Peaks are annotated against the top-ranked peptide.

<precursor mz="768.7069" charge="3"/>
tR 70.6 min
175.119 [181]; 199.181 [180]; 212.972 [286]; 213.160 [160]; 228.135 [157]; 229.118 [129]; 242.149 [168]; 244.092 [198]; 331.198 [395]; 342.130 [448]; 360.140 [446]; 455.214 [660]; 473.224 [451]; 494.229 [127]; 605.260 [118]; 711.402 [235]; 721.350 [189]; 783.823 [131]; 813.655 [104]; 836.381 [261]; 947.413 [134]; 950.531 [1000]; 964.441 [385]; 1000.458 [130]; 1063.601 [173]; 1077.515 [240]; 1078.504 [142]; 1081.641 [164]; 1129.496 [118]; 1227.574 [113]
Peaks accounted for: 331.198 [y3+]; 494.229 [y4+]; 721.350 [y6+]; 836.381 [y7+]; 964.441 [y8+]; 1077.515 [y9+]; 213.160 [b2+]; 1000.458 [b9+]; 1227.574 [b11+]; 605.260 [y5-NH3+]; 947.413 [y8-NH3+]
Candidates:
1) VLENNSDLDQVLQDVQM[Dioxidation]PSK (0.40)
Observed mass: 2303.099 Da

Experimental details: The material is from Bos taurus. The sample: strain: German Holstein; material: kidney cortex and medulla; medium: total mixed ration, 15% crude protein. Digestion enzyme: trypsin. What were the spectra measured on? Q Exactive HF.